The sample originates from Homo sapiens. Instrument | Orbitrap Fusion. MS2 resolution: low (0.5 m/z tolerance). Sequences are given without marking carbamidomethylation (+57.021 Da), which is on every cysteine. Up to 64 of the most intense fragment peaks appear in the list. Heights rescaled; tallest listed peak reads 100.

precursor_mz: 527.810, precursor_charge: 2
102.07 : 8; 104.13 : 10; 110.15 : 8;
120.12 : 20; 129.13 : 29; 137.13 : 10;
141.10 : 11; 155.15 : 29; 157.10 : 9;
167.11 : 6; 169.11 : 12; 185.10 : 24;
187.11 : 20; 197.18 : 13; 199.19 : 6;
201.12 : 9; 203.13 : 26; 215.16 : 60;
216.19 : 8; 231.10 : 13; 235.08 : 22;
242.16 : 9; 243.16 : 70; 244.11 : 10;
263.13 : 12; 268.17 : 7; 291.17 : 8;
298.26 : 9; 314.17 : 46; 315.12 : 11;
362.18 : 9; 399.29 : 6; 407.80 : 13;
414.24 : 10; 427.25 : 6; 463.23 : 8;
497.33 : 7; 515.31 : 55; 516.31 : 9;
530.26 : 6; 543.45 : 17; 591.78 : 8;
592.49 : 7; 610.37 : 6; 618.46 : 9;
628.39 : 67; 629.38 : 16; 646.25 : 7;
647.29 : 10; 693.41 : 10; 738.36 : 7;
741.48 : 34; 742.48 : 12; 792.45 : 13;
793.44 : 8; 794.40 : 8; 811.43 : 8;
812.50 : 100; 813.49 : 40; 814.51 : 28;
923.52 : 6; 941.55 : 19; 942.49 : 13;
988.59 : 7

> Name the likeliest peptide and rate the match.
LEALITQTR(+10)
Certainty: firm, 99%

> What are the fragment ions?
185.10  y1
414.24  y3
515.31  y4
628.39  y5
741.48  y6
812.50  y7
941.55  y8
243.16  b2
314.17  b3
427.25  b4
167.11  y1-H2O
268.17  y2-H2O
497.33  y4-H2O
610.37  y5-H2O
923.52  y8-H2O
215.16  a2
399.29  a4
516.31  y4 M+1
629.38  y5 M+1
742.48  y6 M+1
813.49  y7 M+1
942.49  y8 M+1

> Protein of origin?
Signal recognition particle subunit SRP68 (SRP68, Q9UHB9), residues 278 to 286.